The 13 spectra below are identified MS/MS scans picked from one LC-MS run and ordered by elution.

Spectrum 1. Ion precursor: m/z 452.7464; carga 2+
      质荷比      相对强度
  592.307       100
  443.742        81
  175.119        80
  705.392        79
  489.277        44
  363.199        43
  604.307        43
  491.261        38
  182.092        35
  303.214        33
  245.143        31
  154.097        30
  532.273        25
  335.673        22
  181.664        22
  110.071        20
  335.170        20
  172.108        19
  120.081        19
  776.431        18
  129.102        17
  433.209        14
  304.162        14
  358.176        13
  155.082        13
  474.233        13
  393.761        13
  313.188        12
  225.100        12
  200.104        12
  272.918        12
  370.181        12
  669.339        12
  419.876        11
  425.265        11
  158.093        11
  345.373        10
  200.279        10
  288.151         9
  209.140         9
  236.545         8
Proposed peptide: QALTQTSR
Probability: 99%
Interpreted peaks: 592.31 y5, 443.74 prec-H2O^2, 175.12 y1, 705.39 y6, 363.20 y3, 491.26 y4, 182.09 b2-H2O, 172.11 a2, 776.43 y7, 474.23 y4-NH3, 313.19 b3, 200.10 b2, 158.09 y1-NH3

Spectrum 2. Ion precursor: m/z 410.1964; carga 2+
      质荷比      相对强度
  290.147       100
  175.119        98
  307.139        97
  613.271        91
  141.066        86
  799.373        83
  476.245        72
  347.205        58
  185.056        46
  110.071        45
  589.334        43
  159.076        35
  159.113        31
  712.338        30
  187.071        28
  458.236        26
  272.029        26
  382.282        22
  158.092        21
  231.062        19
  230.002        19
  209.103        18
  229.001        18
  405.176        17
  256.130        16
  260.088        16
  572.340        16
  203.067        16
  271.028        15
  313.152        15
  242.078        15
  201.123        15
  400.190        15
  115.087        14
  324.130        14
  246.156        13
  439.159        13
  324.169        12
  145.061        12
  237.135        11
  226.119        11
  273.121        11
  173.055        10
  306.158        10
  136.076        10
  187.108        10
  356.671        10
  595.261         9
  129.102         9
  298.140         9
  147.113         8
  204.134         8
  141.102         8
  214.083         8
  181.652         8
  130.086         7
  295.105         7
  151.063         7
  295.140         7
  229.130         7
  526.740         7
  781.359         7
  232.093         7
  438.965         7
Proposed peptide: DDLETAR
Probability: 99%
Interpreted peaks: 175.12 y1, 476.25 y4, 347.21 y3, 589.33 y5, 458.24 y4-H2O, 158.09 y1-NH3, 231.06 b2, 203.07 a2, 246.16 y2, 229.13 y2-NH3
Probable second peptide in the scan: ADGSVSVHADDR, 3+, precursor 410.19. Ions: 187.07 b2, 290.15 y2, 405.18 y3, 613.27 y5, 712.34 y6, 799.37 y7

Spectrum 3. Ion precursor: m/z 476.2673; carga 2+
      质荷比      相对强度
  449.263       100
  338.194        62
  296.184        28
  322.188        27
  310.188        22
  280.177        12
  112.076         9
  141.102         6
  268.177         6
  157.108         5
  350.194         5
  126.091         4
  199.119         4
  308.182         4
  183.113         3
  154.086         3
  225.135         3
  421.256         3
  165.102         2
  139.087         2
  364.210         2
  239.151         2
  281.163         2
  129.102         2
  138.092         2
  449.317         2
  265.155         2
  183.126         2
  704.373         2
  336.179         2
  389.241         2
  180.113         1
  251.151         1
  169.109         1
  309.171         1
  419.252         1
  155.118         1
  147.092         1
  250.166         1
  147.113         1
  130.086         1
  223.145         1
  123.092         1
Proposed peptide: VRDYLGTK
Probability: 90%
Interpreted peaks: 239.15 b2-NH3, 129.10 y1-H2O, 704.37 b6, 147.11 y1, 130.09 y1-NH3

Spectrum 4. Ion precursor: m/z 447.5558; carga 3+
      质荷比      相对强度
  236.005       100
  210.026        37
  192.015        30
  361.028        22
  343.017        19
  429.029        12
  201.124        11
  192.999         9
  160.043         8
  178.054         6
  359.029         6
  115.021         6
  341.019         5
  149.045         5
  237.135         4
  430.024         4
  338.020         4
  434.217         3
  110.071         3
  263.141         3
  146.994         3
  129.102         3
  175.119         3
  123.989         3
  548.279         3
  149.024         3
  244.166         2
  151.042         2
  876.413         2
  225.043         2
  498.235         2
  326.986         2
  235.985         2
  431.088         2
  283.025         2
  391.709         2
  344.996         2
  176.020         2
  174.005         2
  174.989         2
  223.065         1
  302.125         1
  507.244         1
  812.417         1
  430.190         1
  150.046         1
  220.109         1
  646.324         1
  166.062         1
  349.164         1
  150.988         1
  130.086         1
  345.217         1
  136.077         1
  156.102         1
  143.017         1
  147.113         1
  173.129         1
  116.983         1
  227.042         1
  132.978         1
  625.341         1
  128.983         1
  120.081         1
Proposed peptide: DIVHTEGPM(ox)TPK
Probability: 90%
Interpreted peaks: 201.12 a2, 110.07 immonium H, 129.10 y1-H2O, 548.28 b5-H2O, 244.17 y2, 876.41 y8, 498.24 y9-H2O^2, 507.24 y9^2, 812.42 y8-CH4SO, 430.19 y8-NH3^2, 646.32 y6, 130.09 y1-NH3, 345.22 y3, 147.11 y1

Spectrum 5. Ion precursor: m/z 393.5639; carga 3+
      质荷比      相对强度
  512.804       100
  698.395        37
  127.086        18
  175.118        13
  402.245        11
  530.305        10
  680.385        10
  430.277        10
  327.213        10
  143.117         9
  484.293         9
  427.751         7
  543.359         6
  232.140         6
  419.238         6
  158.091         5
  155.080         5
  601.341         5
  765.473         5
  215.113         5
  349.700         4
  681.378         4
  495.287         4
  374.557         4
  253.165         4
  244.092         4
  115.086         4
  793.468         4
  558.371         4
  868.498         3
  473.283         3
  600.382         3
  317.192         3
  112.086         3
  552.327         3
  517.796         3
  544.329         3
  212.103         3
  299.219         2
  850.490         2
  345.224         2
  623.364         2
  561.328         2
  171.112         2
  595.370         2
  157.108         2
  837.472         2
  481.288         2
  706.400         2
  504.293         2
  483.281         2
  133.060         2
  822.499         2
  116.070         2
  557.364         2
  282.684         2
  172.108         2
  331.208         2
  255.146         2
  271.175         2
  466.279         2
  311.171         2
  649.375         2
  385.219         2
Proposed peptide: GPGLRPAGAGIGR
Probability: 99%
Interpreted peaks: 512.80 y11^2, 698.40 y8, 127.09 a2, 175.12 y1, 402.25 y4, 530.31 y6, 327.21 y3-H2O, 143.12 int(GL-CO), 484.29 y10^2, 427.75 y9^2, 232.14 y2, 419.24 y9-NH3^2, 158.09 y1-NH3, 155.08 b2, 601.34 y7, 215.11 y2-NH3, 349.70 y8^2, 374.56 y12^3, 473.28 y5, 112.09 immonium R-NH3, 212.10 b3, 345.22 y3, 561.33 y12^2, 171.11 int(GL), 157.11 y1-H2O, 837.47 y9-NH3, 481.29 b5, 706.40 b8, 504.29 y11-NH3^2, 649.38 b7, 385.22 y4-NH3
Probable second peptide in the scan: ADGIVGVR, 2+, precursor 393.73. Ions: 244.09 b3, 331.21 y3, 430.28 y4, 543.36 y5, 600.38 y6

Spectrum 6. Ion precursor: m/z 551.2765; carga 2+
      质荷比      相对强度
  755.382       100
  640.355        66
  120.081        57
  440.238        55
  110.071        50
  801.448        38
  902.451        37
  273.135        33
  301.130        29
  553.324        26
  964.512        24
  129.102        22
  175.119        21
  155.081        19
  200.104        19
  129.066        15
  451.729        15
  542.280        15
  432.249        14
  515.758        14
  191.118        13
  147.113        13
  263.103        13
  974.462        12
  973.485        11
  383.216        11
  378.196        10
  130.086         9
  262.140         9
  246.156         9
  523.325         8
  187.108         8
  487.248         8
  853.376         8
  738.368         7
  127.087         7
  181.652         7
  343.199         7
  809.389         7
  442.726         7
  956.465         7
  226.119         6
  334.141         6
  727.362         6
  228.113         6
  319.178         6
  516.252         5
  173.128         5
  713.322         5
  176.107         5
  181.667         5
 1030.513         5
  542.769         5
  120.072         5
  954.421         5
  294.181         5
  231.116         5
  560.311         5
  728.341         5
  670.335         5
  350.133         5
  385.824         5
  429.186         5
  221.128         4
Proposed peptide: AGAFDSLGHAR
Probability: 99%
Interpreted peaks: 755.38 y7, 640.36 y6, 120.08 immonium F, 440.24 y4, 110.07 immonium H, 902.45 y8, 553.32 y5, 175.12 y1, 200.10 b3, 129.07 b2, 451.73 y8^2, 515.76 y10^2, 263.10 int(FD), 973.49 y9, 383.22 y3, 378.20 y7^2, 246.16 y2, 487.25 y9^2, 442.73 y8-H2O^2, 956.47 y9-NH3, 334.14 int(AFD), 1030.51 y10, 542.77 prec-NH3^2, 350.13 int(FDS)
Probable second peptide in the scan: HYGALQGLDK, 2+, precursor 551.29. Ions: 147.11 y1, 262.14 y2, 301.13 b2, 429.19 b4, 432.25 y4, 670.34 b6, 801.45 y8, 964.51 y9

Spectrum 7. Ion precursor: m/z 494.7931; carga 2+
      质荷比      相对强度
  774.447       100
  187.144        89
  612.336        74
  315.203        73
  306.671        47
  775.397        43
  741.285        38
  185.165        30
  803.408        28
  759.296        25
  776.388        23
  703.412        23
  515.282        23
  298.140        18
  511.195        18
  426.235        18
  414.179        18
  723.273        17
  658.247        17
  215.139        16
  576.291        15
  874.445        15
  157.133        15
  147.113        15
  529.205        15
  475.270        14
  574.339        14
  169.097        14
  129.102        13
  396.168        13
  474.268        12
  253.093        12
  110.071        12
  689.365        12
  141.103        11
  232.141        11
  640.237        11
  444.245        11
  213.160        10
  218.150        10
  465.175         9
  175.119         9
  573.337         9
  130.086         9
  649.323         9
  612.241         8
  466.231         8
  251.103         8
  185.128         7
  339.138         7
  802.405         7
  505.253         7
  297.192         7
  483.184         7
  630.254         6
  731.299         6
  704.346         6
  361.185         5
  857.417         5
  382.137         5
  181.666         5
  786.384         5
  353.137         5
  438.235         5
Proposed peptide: TIAGATVISR
Probability: 90%
Interpreted peaks: 774.45 y8, 187.14 a2, 703.41 y7, 515.28 b6, 215.14 b2, 175.12 y1
Probable second peptide in the scan: EFHDETLPAEPAK, 3+, precursor 495.24. Ions: 147.11 y1, 218.15 y2, 315.20 y3, 414.18 b3, 444.25 y4, 529.21 b4, 612.34 y6, 658.25 b5, 759.30 b6

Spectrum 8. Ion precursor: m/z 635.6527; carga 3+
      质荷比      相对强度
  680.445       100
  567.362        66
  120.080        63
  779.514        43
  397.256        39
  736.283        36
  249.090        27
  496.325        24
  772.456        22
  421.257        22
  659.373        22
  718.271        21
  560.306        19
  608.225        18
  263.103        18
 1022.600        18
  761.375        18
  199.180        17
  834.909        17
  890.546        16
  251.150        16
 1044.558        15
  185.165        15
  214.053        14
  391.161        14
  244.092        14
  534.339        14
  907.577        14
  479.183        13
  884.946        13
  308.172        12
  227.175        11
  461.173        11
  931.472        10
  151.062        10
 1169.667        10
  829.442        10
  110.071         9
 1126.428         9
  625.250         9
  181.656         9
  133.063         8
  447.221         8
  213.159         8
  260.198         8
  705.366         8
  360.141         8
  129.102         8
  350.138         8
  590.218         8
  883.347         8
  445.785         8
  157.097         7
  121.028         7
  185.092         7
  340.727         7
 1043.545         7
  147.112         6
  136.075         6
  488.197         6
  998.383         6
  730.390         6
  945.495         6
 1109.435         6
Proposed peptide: TM(ox)TEEQFDQVIAVHLK
Probability: 99%
Interpreted peaks: 680.45 y6, 567.36 y5, 120.08 immonium F, 779.51 y7, 397.26 y3, 736.28 b6, 249.09 b2, 496.33 y4, 421.26 int(IAVH), 718.27 b6-H2O, 608.23 b5, 263.10 int(FD), 1022.60 y9, 890.55 y8-NH3, 251.15 int(HL), 185.17 int(VI-CO), 391.16 int(QFD), 244.09 int(DQ), 907.58 y8, 479.18 b4, 308.17 int(AVH), 461.17 b4-H2O, 1169.67 y10, 110.07 immonium H, 1126.43 b9, 213.16 int(VI), 260.20 y2, 360.14 int(TEE), 129.10 y1-H2O, 350.14 b3, 590.22 b5-H2O, 883.35 b7, 185.09 b2-CH4SO, 340.73 y6^2, 147.11 y1, 488.20 int(TEEQ), 998.38 b8
Probable second peptide in the scan: GKHKPTFAPNVDGGDFVIVINADK, 4+, precursor 635.59. Ions: 447.22 y4, 560.31 y5, 659.37 y6, 772.46 y7

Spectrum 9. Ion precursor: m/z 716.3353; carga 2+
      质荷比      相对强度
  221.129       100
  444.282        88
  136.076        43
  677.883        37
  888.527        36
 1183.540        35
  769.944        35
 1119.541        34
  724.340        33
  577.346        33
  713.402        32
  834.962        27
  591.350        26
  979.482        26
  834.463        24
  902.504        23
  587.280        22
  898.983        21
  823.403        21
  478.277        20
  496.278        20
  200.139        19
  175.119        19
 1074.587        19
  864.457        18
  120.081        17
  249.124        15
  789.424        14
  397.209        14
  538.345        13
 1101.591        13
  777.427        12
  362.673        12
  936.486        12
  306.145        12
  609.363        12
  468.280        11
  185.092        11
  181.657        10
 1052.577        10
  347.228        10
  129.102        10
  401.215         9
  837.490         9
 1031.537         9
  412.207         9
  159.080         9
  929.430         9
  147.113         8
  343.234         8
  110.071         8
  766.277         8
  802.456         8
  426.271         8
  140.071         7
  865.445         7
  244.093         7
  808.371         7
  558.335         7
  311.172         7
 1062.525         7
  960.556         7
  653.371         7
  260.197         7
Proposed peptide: TFGM(ox)DSWFPSLK
Probability: 99%
Interpreted peaks: 221.13 a2, 444.28 y4, 1183.54 y10, 1119.54 y10-CH4SO, 591.35 y5, 979.48 y8, 864.46 y7, 120.08 immonium F, 249.12 b2, 777.43 y6, 306.15 b3, 347.23 y3, 129.10 y1-H2O, 147.11 y1, 426.27 y4-H2O, 1062.53 y9-CH4SO, 260.20 y2
Probable second peptide in the scan: QTPC(cam)TEYDVSQLADHLLR, 3+, precursor 716.01. Ions: 175.12 y1, 538.35 y4, 653.37 y5, 837.49 y7, 1052.58 y9

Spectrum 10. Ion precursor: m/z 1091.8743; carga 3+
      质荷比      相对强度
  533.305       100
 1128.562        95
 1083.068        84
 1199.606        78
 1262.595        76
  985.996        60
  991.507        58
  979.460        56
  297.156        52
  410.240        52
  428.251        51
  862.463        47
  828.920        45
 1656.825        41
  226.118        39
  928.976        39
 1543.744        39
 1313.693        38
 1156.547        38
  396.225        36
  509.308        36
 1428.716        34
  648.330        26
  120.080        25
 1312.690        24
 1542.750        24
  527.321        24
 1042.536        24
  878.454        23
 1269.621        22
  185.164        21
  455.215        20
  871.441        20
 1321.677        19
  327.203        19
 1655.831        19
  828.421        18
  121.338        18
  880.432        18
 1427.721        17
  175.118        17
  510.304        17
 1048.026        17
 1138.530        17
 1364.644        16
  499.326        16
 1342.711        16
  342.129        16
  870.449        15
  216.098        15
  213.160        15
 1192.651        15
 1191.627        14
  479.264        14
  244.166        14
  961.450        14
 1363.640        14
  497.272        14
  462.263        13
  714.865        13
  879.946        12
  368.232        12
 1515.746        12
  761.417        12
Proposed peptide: LPDELSDVETGLFVPQAVTPWPNGNDHTPK
Probability: 90%
Interpreted peaks: 1262.60 y11, 979.46 y9, 1156.55 b11, 120.08 immonium F, 1269.62 b12, 455.22 b4, 327.20 y3-H2O, 1138.53 b11-H2O, 1364.64 y12 isotope, 244.17 y2, 961.45 y9-H2O, 1363.64 y12, 1515.75 b14
Probable second peptide in the scan: VLNTVLDDLAHETLDASTVR, 2+, precursor 1091.57. Ions: 175.12 y1, 213.16 b2, 428.25 b4, 527.32 b5, 533.31 y5, 648.33 y6, 761.42 y7, 862.46 y8, 991.51 y9, 1128.56 y10, 1199.61 y11, 1312.69 y12, 1427.72 y13, 1542.75 y14, 1655.83 y15

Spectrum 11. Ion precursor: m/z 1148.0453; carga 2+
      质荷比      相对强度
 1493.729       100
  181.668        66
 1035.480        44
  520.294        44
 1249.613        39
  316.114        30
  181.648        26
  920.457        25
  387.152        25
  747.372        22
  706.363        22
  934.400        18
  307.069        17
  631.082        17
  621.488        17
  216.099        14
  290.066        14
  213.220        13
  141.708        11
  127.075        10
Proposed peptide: IAEDASQSPFTIDDVADTLMR
Probability: 90%
Interpreted peaks: 1493.73 y13, 1035.48 y9, 520.29 y4, 1249.61 y11, 316.11 int(AED), 920.46 y8, 387.15 int(AEDA), 747.37 y13^2, 706.36 y6, 216.10 int(SQ)

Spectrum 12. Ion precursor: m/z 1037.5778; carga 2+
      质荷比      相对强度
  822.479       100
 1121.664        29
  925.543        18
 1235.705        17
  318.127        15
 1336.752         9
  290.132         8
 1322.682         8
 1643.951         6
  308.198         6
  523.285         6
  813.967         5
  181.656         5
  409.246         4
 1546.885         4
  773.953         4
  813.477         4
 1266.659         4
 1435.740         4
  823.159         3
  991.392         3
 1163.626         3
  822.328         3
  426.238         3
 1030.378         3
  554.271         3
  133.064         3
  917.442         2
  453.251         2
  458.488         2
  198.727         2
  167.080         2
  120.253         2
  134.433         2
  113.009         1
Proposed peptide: MWLPPLTNPVPLNELIAR
Probability: 90%
Interpreted peaks: 822.48 y15^2, 1121.66 y10, 925.54 y8, 1235.71 y11, 318.13 b2, 1336.75 y12, 290.13 a2, 1643.95 y15, 308.20 int(LPP), 523.29 int(PPLTN), 813.97 y15-NH3^2, 409.25 int(PPLT), 1546.89 y14, 773.95 y14^2, 813.48 y15-H2O^2

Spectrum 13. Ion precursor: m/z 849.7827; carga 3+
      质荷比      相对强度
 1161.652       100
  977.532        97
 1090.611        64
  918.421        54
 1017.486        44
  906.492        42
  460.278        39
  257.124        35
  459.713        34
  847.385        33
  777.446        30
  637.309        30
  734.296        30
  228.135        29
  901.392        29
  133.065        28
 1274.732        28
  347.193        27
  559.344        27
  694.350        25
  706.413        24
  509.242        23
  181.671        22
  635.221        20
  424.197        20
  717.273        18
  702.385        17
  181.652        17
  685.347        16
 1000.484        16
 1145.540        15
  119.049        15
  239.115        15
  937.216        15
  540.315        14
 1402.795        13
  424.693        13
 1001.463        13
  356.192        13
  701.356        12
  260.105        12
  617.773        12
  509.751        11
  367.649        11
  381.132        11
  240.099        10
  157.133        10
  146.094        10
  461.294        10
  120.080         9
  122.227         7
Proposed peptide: VC(cam)NNM(ox)VLAVQQIAIAEAFVLAEK
Probability: 99%
Interpreted peaks: 1161.65 y11, 977.53 y9, 1090.61 y10, 918.42 b8, 1017.49 b9, 906.49 y8, 460.28 y4, 257.12 int(QQ), 847.39 b7, 777.45 y7, 734.30 b6, 228.14 int(VQ), 901.39 b8-NH3, 1274.73 y12, 347.19 y3, 559.34 y5, 706.41 y6, 635.22 b5, 717.27 b6-NH3, 1145.54 b10, 1402.80 y13, 356.19 int(VQQ), 260.11 b2, 120.08 immonium F

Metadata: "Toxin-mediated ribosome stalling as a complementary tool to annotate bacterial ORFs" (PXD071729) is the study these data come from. Sample origin: Mycobacterium tuberculosis H37Rv. The peptides come from proteins digested with trypsin. The instrument was Orbitrap Eclipse.